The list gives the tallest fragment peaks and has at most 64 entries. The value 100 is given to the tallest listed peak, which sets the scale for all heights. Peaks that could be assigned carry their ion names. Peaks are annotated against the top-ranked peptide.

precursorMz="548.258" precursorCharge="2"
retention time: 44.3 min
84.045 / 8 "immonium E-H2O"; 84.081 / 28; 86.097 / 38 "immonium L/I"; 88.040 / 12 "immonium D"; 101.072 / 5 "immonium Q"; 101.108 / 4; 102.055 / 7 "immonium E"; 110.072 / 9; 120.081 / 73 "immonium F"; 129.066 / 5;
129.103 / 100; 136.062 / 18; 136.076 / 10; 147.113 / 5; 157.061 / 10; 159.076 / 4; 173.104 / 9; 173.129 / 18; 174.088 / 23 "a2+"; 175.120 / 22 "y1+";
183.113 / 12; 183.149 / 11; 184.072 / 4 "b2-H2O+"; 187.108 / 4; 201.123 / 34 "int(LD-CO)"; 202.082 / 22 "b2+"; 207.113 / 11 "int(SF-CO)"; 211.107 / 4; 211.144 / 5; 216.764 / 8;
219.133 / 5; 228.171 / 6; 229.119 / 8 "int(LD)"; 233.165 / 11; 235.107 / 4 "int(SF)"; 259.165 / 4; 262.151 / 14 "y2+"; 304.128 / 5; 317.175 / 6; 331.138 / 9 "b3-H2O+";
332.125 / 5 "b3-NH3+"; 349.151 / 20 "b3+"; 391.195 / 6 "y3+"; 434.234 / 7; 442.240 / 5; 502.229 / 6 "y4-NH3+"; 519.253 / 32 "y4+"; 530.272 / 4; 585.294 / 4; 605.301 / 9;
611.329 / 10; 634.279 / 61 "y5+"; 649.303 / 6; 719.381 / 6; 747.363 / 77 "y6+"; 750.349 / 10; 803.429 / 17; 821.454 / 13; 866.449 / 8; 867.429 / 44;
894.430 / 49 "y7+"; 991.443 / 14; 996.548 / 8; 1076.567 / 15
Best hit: NSFLDQESR
P(correct): 99%
PTMs: none | Formula: C45H70N14O18 | Explained intensity: 53% | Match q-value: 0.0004

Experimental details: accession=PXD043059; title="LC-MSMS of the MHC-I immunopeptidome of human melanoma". The sample was taken from Homo sapiens. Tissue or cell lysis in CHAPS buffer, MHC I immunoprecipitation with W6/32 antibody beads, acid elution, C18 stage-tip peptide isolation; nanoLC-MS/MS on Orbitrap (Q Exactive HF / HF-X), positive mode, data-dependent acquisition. The sample: extract: MHC class I immunoprecipitated peptides. The experiment did not involve protease digestion of the sample.